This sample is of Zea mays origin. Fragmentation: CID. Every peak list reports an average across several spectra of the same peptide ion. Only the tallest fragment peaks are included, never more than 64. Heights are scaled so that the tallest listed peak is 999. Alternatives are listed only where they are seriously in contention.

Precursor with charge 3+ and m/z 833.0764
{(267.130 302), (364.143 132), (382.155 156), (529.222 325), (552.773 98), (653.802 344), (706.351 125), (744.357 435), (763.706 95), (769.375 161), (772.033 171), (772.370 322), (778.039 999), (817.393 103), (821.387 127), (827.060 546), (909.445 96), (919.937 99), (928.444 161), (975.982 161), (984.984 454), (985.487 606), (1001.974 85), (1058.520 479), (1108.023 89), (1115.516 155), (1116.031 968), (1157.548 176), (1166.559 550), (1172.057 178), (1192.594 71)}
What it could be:
1) GPLNNWATHLSDPLHTTIFDTF [probable]
Chemical formula: C115H165N29O34; Monoisotopic mass: 2496.2074 Da; Matched intensity: 67%; Backbone bonds with an ion: 9 of 21; Residues whose order the peaks leave open: G1-P2, N4-L10, S11-D12, P13-T17
Explained peaks: 267.130 y2, 364.143 y3-H2O, 382.155 y3, 529.222 y4, 552.773 b10++, 653.802 b12++, 827.060 precursor-H2O+++, 919.937 b17-NH3++, 928.444 b17++, 975.982 b18-H2O++, 984.984 b18++, 985.487 b18++ isotope, 1058.520 b19++, 1115.516 y19++, 1116.031 b20++, 1157.548 b21-H2O++, 1166.559 b21++, 1172.057 y20++